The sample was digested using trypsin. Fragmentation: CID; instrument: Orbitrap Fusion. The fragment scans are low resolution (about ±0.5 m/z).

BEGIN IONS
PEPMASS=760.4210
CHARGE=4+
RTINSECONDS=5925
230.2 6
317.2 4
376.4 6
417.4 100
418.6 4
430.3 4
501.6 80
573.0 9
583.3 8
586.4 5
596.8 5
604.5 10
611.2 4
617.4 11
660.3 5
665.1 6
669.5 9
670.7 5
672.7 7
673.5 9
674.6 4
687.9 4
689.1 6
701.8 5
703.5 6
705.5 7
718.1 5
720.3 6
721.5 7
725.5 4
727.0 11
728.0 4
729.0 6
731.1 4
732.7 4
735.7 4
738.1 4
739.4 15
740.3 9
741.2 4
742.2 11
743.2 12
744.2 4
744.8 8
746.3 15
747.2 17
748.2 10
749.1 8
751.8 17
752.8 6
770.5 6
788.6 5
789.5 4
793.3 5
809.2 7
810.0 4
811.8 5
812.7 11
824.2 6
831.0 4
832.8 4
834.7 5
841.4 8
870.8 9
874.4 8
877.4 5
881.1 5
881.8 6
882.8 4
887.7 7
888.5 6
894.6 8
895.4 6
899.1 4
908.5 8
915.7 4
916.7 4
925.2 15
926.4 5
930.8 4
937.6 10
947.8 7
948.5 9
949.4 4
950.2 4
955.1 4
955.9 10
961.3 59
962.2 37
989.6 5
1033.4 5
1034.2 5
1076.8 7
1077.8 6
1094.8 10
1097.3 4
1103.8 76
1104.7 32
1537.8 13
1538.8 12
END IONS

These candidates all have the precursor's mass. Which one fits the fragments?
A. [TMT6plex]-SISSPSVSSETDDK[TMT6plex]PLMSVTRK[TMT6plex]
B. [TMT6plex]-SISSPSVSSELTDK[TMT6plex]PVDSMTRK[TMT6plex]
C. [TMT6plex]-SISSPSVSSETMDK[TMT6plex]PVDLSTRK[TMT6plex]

Option C, [TMT6plex]-SISSPSVSSETMDK[TMT6plex]PVDLSTRK[TMT6plex]. Matched b and y ions stand at 24 for A, 21 for B and 32 for C.

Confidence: 99%
Peak annotations: 376.4: y1+ +K[TMT6plex]; 720.3: y4+ +STR; 417.4: y5++ +L; 573.0: y8++ +PVD; 751.8: y9++ +K[TMT6plex]; 925.2: y12++ +TMD; 617.4: y12+++; 989.6: y13++ +E; 1076.8: y15++ +SS; 812.7: y18+++ +PSV; 870.8: y20+++ +SS; 908.5: y21+++ +I; 317.2: b1+ +[TMT6plex]-S; 430.3: b2+ +I; 604.5: b4+ +SS; 788.6: b6+ +PS; 887.7: b7+ +V; 1537.8: b13+; 1103.8: b17++; 586.4: b4-H2O+; 1094.8: b17-H2O++; 948.5: y6+ or b14++; 1538.8: b13+ 13C